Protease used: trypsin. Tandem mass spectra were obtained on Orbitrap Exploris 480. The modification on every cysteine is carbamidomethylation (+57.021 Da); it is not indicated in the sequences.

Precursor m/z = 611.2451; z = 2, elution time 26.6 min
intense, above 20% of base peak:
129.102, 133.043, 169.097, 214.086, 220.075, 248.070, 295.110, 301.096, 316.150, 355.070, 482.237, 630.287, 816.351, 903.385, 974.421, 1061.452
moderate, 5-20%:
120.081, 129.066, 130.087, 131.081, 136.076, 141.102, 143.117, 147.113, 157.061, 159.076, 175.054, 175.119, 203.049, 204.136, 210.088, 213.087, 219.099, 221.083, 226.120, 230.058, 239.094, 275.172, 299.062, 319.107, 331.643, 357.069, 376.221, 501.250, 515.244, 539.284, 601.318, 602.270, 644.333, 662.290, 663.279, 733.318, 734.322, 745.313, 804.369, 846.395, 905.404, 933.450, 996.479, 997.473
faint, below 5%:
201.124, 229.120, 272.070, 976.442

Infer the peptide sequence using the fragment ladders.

The neutral mass of the precursor (m/z 611.2451, 2+) is 1220.476 Da.

y series read C-terminus first; origin at water plus a proton (19.018):
y ion 501.250: +482.232 = an unread stretch
y ion 630.287: +129.037 = E
y ion 745.313: +115.026 = D
y ion 816.351: +71.038 = A
y ion 903.385: +87.034 = S
y ion 974.421: +71.036 = A
y ion 1061.452: +87.031 = S
The whole peptide (MH+) lies 160.03 above the last y ion, matching C(+57.02)

b series, N-terminal residue first, counted from a proton (1.007):
b2 248.070: +247.063 = perhaps C(+57.02) + S (order unknown)
b3 319.107: +71.037 = A

These singly charged ions give only part of the sequence: CSASADE[482.232 Da].

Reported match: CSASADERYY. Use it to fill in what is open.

482.232 = RYY (calculated 482.228)
Peptide mass: 1220.477 Da (calculated).

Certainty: very strong, 99%
Fragment annotation:
133.043 a(1)
136.076 immonium Y
220.075 a(2)
230.058 b(2)-H2O
248.070 b(2)
301.096 b(3)-H2O
319.107 b(3)
501.250 y(3)
630.287 y(4)
745.313 y(5)
816.351 y(6)
903.385 y(7)
974.421 y(8)
1061.452 y(9)